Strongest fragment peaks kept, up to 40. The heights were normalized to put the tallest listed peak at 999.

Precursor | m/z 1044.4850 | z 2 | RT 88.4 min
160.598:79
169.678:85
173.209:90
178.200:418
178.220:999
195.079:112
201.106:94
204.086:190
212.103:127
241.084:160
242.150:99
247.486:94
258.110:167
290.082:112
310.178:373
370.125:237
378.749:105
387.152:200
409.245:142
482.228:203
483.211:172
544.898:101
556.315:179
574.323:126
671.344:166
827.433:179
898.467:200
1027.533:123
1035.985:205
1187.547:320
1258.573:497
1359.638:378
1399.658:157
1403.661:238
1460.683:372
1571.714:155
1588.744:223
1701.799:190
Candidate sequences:
1. QEELQTTAC[+57.0215]EAGVDFVYK | very high
Mods: carbamidomethylation on C9 | Share of listed intensity explained: 61% | Backbone bonds with an ion: 13 of 17 | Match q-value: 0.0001 | Precursor neutral mass: 2086.955 Da | Order taken from the database: Q1-E2, C9-E10, G12-V13, Y17-K18
Fragment matches:
mz,ion
241.08,b(2)-NH3+
242.15,internal LQ
258.11,b(2)+
290.08,internal C[+57.0215]E
310.18,y(2)+
370.13,b(3)-NH3+
387.15,b(3)+
409.25,y(3)+
482.23,b(4)-H2O+
483.21,b(4)-NH3+
556.32,y(4)+
671.34,y(5)+
827.43,y(7)+
898.47,y(8)+
1035.99,precursor-NH3++
1187.55,y(10)+
1258.57,y(11)+
1359.64,y(12)+
1460.68,y(13)+
1571.71,y(14)-NH3+
1588.74,y(14)+
1701.80,y(15)+

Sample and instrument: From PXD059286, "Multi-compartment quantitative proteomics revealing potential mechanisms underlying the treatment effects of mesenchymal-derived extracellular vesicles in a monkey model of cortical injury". Sample organism: Macaca mulatta. Recorded for this sample: material: depleted plasma; health: cortical injury of primary motor cortex; time: 14 days after injury (before second infusion). Enzyme used for proteolysis: trypsin. Which instrument and fragmentation? Orbitrap Fusion Lumos and HCD.